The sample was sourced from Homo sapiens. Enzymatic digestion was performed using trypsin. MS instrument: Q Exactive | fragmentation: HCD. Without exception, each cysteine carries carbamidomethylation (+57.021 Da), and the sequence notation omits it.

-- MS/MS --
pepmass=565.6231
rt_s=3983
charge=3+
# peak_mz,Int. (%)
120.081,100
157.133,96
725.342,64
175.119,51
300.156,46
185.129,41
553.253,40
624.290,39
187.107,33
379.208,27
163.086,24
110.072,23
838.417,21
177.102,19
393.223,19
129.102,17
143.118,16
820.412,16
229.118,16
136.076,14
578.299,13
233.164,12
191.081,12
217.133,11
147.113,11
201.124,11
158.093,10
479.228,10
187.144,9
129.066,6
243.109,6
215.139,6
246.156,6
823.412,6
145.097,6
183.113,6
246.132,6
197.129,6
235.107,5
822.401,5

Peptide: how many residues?
Length: 17 residues.

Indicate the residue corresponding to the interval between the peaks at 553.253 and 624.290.
Difference 71.037, in line with alanine (A) (residue mass 71.037).

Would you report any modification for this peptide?
Nope.

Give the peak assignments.
175.119 y1; 246.156 y2; 393.223 y3; 553.253 y4; 624.290 y5; 725.342 y6; 838.417 y7; 185.129 b2; 300.156 b3; 158.093 y1-NH3; 820.412 y7-H2O; 157.133 a2; 187.144 internal-LT-CO; 197.129 internal-LT-H2O; 201.124 internal-LD-CO; 215.139 internal-LT; 229.118 internal-LD; 120.081 imm F

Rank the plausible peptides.
ALDVGSGSGILTACFAR
Est. probability: 0.99

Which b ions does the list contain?
b2 and b3.